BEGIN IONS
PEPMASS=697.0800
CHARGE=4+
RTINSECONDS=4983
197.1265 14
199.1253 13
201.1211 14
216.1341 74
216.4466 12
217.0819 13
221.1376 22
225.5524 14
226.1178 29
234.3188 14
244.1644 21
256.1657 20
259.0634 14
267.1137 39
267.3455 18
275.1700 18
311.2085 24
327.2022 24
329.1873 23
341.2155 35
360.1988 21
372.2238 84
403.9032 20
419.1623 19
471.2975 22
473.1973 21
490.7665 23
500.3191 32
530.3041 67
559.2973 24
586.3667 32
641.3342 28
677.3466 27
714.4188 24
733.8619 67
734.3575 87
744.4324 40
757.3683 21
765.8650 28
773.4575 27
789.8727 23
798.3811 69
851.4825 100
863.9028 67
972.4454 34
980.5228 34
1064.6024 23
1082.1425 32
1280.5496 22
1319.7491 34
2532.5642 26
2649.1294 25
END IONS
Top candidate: [Carbamyl]-DAKDKLESEMEDAYHEHQANLLR 0.90
Modified residues: carbamylation on the N-terminus; Molecular formula: C116H181N35O43S; Calculated mass: 2784.2773 Da; Precursor mass error: +4.9 ppm; Matched intensity: 42%; Bonds covered: 9 of 22; Protein match: Splicing factor, proline- and glutamine-rich (SFPQ, P23246); Protein positions: 514-536; Protein's organism: Homo sapiens; Observed mass: 2784.291 Da; Residues whose order the peaks leave open: D1-D4, K5-E9, D12-Y14, A19-R23
What each peak is: 586.3667 y5; 714.4188 y6; 851.4825 y7; 980.5228 y8; 490.7665 y8++; 559.2973 y9++; 733.8619 y12++; 798.3811 y13++; 863.9028 y14++; 473.1973 b4; 789.8727 y13-NH3++; 341.2155 int NLL; 372.2238 int KDK; 734.3575 y12++ isotope

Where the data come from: The sample under study is from Homo sapiens. Experimental condition: material: cultured cells; fraction: HILIC fraction 12. Proteolytic enzyme: trypsin. Peptide fragmentation: HCD.